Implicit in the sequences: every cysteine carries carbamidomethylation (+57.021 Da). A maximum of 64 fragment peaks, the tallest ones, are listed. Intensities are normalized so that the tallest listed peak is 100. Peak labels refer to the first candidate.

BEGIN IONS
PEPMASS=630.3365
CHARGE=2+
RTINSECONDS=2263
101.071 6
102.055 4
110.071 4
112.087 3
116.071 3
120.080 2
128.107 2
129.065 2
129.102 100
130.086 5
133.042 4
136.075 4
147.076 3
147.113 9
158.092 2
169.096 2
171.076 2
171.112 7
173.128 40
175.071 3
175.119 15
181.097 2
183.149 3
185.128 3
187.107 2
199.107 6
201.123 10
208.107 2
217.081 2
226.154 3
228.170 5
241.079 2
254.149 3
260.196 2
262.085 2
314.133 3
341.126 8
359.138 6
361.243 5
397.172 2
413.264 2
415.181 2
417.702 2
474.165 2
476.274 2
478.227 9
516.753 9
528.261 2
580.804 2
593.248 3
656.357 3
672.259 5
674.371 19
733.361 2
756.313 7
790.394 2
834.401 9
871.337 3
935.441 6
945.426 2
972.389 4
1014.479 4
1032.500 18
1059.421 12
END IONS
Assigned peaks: 129.102 is y1-H2O | 674.371 is y6 | 1032.500 is y9 | 516.753 is y9^2+ | 147.113 is y1 | 834.401 is y7 | 341.126 is PTC-H2O internal | 359.138 is PTC internal | 935.441 is y8 | 672.259 is PTCPTD internal | 130.086 is y1-NH3 | 228.170 is b2 | 361.243 is y3 | 133.042 is imm. C(cam) | 314.133 is PTD internal | 656.357 is y6-H2O | 476.274 is y4 | 580.804 is y10^2+ | 260.196 is y2 | 415.181 is PTDT internal | 474.165 is CPTD internal | 528.261 is PTDTL internal | 417.702 is y7^2+
Likeliest peptide: VKPTCPTDTLK
Confidence: 0.99
Formula: C54H94N14O18S | Intensity explained: 54% | Bond coverage: 9 of 10 | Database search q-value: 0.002 | Precursor neutral mass: 1258.658 Da | Residues the ladder does not order: P6-T7

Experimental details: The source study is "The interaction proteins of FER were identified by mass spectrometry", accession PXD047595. Sample: Arabidopsis thaliana. Enzyme: trypsin. Instrument: Q Exactive Plus, HCD.